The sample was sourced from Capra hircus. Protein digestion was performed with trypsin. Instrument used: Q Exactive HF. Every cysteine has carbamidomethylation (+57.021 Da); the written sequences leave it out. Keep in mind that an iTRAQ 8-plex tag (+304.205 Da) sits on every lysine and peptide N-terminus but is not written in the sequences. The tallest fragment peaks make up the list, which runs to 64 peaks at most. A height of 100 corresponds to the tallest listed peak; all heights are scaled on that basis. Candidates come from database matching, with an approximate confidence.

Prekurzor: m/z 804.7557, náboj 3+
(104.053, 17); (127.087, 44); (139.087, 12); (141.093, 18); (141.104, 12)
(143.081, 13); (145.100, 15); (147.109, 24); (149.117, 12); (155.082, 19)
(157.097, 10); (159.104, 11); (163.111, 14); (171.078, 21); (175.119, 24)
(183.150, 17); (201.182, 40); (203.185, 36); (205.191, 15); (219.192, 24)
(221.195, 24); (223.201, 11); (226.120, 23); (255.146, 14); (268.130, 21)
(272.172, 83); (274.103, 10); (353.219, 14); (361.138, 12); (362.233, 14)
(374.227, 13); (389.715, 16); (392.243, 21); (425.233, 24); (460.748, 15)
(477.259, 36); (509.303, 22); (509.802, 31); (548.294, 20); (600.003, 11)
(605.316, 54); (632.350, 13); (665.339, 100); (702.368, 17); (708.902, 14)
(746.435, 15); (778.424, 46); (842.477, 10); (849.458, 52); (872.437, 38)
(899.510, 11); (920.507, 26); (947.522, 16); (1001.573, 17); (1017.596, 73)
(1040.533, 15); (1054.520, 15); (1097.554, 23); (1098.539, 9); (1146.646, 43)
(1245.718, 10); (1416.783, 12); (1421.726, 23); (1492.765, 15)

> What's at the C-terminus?
Arginine, i.e. R.

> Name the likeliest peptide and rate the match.
STGDLAAAGSMEPSKEPR, probability 0.99

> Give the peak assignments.
175.119 → y(1)
272.172 → y(2)
1017.596 → y(6)
509.303 → y(6)^2
1146.646 → y(7)
1421.726 → y(10)
1492.765 → y(11)
392.243 → b(1)
665.339 → b(4)
778.424 → b(5)
849.458 → b(6)
920.507 → b(7)
255.146 → y(2)-NH3
702.368 → y(10)-H2O^2
274.103 → internal TGD
746.435 → internal EPSK
104.053 → M immonium

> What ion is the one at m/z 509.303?
m/z 509.303 is labelled y(6)^2, which refers to the last 6 residues (PSKEPR), charge 2+.

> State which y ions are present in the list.
y1, y2, y6, y7, y10 and y11.

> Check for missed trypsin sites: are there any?
n = 1; after K15.